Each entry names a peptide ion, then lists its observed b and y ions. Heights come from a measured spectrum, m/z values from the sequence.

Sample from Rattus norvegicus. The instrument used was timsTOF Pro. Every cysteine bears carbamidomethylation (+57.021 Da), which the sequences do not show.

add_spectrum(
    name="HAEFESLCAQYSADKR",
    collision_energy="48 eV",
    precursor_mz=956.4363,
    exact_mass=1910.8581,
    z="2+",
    mz=[303.214, 338.146, 485.214, 576.310, 614.257, 701.289, 814.373, 938.469, 974.404, 1045.441, 1098.500, 1173.499, 1211.584],
    y=[100, 66, 38, 34, 50, 51, 43, 16, 89, 43, 35, 28, 30],
    annotation=["y2", "b3", "b4", "y5", "b5", "b6", "b7", "y8", "b8", "b9", "y9", "b10", "y10"]
)

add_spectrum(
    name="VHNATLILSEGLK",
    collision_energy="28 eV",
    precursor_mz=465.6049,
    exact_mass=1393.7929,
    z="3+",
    mz=[237.135, 267.150, 317.218, 351.178, 422.215, 446.261, 523.262, 533.293, 636.346, 646.377, 749.430, 759.461, 872.545],
    y=[60, 57, 29, 31, 37, 34, 33, 81, 36, 100, 14, 19, 35],
    annotation=["b2", "y5++", "y3", "b3", "b4", "y4", "b5", "y5", "b6", "y6", "b7", "y7", "y8"]
)

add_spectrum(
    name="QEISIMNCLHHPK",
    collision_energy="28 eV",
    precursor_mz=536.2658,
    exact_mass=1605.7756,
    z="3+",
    mz=[244.166, 258.108, 381.224, 453.224, 518.283, 518.744, 575.286, 618.802, 631.367, 675.344, 739.866, 791.398, 905.441, 1036.482, 1149.566, 1226.566],
    y=[6, 68, 28, 67, 60, 92, 47, 85, 31, 100, 38, 34, 26, 45, 35, 29],
    annotation=["y2", "b2", "y3", "y7++", "y4", "y8++", "y9++", "y10++", "y5", "y11++", "y12++", "y6", "y7", "y8", "y9", "b10"]
)

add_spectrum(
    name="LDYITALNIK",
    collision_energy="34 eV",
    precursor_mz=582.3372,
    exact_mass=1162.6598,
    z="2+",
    mz=[229.118, 260.197, 374.240, 392.182, 487.324, 505.266, 558.361, 606.313, 659.409, 677.350, 772.493, 790.435, 935.556, 1017.562, 1050.583],
    y=[26, 11, 13, 13, 13, 3, 31, 7, 100, 10, 46, 6, 32, 8, 11],
    annotation=["b2", "y2", "y3", "b3", "y4", "b4", "y5", "b5", "y6", "b6", "y7", "b7", "y8", "b9", "y9"]
)